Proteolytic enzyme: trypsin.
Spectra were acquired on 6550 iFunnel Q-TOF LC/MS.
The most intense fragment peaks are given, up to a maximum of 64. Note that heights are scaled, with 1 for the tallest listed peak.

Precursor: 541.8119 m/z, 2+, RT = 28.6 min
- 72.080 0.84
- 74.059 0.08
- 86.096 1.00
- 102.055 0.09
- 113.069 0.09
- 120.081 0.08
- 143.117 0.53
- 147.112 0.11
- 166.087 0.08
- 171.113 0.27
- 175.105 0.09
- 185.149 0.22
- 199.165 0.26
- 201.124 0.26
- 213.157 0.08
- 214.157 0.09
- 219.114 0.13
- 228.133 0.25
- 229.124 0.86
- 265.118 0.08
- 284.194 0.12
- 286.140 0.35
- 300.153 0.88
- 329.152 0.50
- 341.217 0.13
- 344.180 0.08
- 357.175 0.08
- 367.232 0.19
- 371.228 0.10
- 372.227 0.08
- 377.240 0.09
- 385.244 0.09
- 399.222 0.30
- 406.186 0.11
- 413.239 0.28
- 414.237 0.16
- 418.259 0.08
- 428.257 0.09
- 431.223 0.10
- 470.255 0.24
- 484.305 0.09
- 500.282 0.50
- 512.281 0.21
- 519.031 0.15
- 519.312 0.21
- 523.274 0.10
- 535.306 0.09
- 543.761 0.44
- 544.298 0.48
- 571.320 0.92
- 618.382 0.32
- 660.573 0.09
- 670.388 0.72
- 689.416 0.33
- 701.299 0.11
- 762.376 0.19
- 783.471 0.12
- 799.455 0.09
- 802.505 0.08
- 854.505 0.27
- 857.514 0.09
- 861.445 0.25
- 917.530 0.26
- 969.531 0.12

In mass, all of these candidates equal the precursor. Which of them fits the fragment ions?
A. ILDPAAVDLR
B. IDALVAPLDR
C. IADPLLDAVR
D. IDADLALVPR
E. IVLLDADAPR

Candidate B.

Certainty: 99%
Annotation: 72.080 is immonium V | 86.096 is immonium L/I | 201.124 is a2 | 284.194 is int. ALV | 300.153 is b3 | 385.244 is a4 | 399.222 is int. DALV | 413.239 is b4 | 500.282 is y4 | 571.320 is y5 | 670.388 is y6 | 783.471 is y7 | 854.505 is y8 | 969.531 is y9